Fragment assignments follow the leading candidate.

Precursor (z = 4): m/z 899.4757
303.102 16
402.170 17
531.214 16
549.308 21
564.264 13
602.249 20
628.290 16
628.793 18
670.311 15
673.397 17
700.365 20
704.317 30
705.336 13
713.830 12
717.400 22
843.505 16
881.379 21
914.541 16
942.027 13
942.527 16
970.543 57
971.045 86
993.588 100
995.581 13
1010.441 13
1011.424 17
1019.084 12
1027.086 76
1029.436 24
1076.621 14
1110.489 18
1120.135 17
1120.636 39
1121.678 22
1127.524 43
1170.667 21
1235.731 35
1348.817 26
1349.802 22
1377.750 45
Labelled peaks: 993.588 [y9] | 1121.678 [y10 +K] | 1235.731 [y11 +N] | 1348.817 [y12 +L] | 942.027 [y17^2] | 970.543 [y18^2 +G] | 1027.086 [y19^2 +I] | 1076.621 [y20^2 +V] | 1120.135 [y21^2 +S] | 1170.667 [y22^2 +T] | 881.379 [b8] | 1127.524 [b10 +FV] | 564.264 [b10^2] | 628.290 [b11^2 +Q] | 1010.441 [b9-H2O] | 1011.424 [b9-NH3] | 1110.489 [b10-NH3] | 670.311 [b12-NH3^2] | 628.793 [b11^2 13C] | 942.527 [y17^2 13C] | 971.045 [y18^2 13C] | 1120.636 [y21^2 13C]
Putative IDs:
- QNHVTADDFVQTSVIGSNGYILNKPALQAQPLR: fairly high
Modified residues: none; Calculated mass: 3593.8590 Da; Precursor mass error: +4.1 ppm; Matched intensity: 66%; Cleavages seen: 12 of 32; Protein match: Histone-lysine N-methyltransferase EHMT1 (EHMT1, Q9H9B1); Residues: 106-138; Order taken from the database: Q1-D8, F9-V10, S17-I21, P25-R33

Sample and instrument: Species of origin: Homo sapiens. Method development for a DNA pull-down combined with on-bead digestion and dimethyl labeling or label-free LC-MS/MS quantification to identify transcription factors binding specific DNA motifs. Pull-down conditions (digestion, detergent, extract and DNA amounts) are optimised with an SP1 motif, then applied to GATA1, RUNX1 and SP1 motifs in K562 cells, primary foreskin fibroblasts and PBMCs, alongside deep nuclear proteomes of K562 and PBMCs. Sample details: treatment: SP1 motif DNA; method: label-free; reduction/alkylation: TCEP and MMTS. Cleavage enzyme: trypsin. Tandem mass spectra were obtained by HCD.